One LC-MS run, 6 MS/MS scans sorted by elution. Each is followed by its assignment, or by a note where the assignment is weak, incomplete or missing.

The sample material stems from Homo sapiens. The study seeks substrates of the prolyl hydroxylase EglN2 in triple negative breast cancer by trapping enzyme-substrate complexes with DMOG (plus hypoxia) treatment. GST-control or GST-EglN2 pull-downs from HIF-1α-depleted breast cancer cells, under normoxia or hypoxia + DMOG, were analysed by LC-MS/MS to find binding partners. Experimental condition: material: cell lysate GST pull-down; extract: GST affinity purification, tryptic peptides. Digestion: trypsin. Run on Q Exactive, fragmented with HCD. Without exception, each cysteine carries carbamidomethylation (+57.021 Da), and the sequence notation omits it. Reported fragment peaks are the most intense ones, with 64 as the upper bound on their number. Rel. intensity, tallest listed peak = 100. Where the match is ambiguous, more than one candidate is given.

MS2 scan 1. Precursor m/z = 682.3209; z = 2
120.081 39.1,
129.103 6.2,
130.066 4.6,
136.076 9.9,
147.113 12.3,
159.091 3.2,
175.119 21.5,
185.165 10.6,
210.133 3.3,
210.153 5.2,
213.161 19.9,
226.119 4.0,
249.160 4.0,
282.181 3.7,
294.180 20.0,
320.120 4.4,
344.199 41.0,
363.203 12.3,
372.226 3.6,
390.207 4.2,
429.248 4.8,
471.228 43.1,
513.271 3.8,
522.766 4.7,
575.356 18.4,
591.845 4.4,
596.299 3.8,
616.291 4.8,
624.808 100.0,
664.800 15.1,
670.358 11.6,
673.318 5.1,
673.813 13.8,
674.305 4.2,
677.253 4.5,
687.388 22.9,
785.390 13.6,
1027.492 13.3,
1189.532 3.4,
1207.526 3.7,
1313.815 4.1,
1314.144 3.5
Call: unknown
Neutral mass: 1362.627 Da

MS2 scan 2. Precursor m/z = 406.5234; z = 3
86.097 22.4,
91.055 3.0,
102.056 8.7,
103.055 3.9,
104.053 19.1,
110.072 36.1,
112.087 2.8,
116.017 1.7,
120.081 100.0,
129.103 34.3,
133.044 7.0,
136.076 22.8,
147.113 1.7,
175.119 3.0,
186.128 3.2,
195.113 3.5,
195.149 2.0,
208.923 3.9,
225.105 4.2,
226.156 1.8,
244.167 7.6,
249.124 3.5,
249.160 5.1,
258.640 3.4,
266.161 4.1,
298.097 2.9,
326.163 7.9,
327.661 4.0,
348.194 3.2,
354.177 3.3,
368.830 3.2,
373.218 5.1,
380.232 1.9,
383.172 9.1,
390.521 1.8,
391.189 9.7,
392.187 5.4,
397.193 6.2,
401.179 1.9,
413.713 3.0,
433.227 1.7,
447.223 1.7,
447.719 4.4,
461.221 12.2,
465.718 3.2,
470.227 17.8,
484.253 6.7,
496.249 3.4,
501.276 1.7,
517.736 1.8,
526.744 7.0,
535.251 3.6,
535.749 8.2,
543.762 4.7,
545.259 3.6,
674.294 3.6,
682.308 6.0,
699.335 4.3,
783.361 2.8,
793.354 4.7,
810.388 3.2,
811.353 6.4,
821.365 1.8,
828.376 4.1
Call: no peptide assigned
Neutral mass: 1216.548 Da

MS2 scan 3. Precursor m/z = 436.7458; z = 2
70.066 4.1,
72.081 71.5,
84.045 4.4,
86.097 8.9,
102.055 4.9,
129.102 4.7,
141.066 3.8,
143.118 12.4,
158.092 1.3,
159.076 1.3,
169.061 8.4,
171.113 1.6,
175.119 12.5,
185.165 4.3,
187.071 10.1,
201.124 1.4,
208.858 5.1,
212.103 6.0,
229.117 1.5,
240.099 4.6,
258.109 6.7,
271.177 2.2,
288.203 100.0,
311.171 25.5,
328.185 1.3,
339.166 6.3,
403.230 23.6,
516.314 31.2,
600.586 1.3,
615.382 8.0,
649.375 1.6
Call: [Acetyl]-ASGVEVLR
Certainty: fair, 65%
Neutral mass: 871.477 Da
Fragment assignments: {"175.119": "y1", "288.203": "y2", "516.314": "y4", "615.382": "y5", "258.109": "b3", "158.092": "y1-17", "271.177": "y2-17", "240.099": "b3-18", "339.166": "b4-18", "201.124": "int(VE-28)", "229.117": "int(VE)", "328.185": "int(VEV)", "72.081": "imm(V)", "84.045": "imm(E-18)", "86.097": "imm(L/I)", "102.055": "imm(E)"}

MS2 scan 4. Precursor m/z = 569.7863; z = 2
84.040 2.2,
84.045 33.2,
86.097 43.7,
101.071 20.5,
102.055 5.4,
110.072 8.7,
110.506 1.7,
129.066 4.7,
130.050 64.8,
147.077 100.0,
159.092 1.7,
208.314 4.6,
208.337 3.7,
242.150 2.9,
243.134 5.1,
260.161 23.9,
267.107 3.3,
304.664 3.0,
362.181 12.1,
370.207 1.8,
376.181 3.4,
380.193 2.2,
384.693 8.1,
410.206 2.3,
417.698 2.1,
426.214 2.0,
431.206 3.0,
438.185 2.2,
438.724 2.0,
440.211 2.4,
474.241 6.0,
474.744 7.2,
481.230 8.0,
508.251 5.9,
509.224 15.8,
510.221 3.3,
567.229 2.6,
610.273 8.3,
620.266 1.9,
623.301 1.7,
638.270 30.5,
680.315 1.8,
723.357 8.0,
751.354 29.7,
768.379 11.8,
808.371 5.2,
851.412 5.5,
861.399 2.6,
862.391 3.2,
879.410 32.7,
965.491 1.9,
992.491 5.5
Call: unassigned
Neutral mass: 1137.558 Da

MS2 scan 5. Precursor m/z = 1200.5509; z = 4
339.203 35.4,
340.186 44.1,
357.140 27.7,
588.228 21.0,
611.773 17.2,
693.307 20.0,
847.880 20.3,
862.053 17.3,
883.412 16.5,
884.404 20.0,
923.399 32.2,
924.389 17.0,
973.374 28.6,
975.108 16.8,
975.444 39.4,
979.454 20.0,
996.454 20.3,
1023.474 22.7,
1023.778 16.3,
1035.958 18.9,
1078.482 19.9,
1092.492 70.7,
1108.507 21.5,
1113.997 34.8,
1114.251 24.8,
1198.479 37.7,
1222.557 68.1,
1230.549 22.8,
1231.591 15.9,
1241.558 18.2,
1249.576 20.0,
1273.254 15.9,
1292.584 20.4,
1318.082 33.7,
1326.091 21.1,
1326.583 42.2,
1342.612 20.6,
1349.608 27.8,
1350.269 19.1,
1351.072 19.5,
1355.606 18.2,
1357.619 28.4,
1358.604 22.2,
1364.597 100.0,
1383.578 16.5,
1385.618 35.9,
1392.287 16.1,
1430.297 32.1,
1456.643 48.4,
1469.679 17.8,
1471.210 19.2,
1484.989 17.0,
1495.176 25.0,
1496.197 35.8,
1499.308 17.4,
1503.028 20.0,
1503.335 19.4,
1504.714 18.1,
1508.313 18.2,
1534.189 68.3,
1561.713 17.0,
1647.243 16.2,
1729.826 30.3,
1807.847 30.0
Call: unassigned
Neutral mass: 4798.174 Da

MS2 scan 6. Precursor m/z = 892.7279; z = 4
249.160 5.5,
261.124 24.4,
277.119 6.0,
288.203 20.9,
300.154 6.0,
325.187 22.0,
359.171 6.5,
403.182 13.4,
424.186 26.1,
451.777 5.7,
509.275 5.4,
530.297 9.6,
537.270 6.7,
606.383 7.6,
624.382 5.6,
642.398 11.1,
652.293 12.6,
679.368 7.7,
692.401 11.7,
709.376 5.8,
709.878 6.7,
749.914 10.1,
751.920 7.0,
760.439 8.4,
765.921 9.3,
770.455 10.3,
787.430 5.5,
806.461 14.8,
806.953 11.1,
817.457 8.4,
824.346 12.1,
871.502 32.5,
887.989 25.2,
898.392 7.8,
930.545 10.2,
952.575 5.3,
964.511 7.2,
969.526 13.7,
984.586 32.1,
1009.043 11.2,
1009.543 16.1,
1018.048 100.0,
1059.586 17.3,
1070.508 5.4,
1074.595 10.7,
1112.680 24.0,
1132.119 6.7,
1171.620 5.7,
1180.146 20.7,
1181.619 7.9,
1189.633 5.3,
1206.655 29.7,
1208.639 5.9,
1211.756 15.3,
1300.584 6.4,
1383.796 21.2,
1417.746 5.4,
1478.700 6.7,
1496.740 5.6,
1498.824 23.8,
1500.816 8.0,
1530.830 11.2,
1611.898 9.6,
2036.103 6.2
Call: no peptide assigned
Neutral mass: 3566.882 Da